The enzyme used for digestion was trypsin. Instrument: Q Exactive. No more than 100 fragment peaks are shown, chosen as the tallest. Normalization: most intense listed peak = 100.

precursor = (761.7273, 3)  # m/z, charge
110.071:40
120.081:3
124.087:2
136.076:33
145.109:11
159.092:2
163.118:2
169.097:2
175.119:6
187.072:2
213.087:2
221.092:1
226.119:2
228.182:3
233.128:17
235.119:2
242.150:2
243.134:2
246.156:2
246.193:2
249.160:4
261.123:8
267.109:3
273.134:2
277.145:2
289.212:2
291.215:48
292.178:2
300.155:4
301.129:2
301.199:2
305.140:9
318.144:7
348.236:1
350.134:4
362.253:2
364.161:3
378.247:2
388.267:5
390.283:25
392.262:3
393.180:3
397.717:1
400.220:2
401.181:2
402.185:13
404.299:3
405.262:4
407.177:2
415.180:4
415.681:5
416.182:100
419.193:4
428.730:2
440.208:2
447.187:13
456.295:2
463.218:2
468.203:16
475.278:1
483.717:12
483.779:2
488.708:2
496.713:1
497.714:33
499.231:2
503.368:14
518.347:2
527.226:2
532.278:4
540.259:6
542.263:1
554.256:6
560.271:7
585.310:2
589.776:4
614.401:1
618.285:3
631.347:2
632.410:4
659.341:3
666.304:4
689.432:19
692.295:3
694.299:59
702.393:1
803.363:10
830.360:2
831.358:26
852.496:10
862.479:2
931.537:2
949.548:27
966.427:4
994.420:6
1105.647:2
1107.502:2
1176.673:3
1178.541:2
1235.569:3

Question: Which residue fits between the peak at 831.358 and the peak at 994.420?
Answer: Between the peaks lies a gap of 163.062, matching tyrosine (Y), for which the residue mass is 163.063.

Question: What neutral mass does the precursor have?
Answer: 2282.160 Da, obtained as 3 × (m/z − 1.00728).

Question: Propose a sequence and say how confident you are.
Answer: (itraq4)-C(cam)YPEHYIAGVPYGELVK(itraq4)
Certainty: 0.99
Could also be: -

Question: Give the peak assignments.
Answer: 416.18: b5++, 694.30: b4+, 291.22: y1+, 110.07: immonium H, 497.71: b6++, 136.08: immonium Y, 949.55: y7+, 831.36: b5+, 390.28: y2+, 689.43: y5+, 233.13: int(YP-CO), 468.20: b2+, 503.37: y3+, 447.19: int(PYGE), 145.11: tag ion, 852.50: y6+, 803.36: a5+, 305.14: b1+, 261.12: int(YP), 318.14: int(PYG), 560.27: int(PYGEL), 554.26: b7++, 994.42: b6+, 666.30: a4+, 966.43: a6+, 632.41: y4+, 300.16: int(GEL), 589.78: b8++, 350.13: int(YGE), 618.29: b9++, 364.16: int(PEH), 659.34: int(PYGELV), 267.11: int(EH), 1176.67: y10+, 1235.57: b9+, 407.18: b5-H2O++, 273.13: int(HY-CO), 527.23: int(YPEH), 301.13: int(HY), 1107.50: b7+, 463.22: int(YGEL), 931.54: y7-H2O+, 187.07: int(GE), 1105.65: y9+, 440.21: a2+, 1178.54: b8+, 242.15: int(IAG), 488.71: b6-H2O++, 243.13: int(EL), 277.15: a1+, 221.09: int(YG), 614.40: y4-H2O+, 475.28: y7++

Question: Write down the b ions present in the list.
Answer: b1, b2, b4, b5, b6, b7, b8 and b9.

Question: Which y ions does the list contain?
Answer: y1, y2, y3, y4, y5, y6, y7, y9 and y10.

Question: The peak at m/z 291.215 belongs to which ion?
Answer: The peak at m/z 291.215 is assigned to y1+, which represents the last residue (K), charge 1+.

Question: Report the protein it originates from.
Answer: Inactive ribonuclease-like protein 9 (Rnase9, P60154), residues 93 to 109.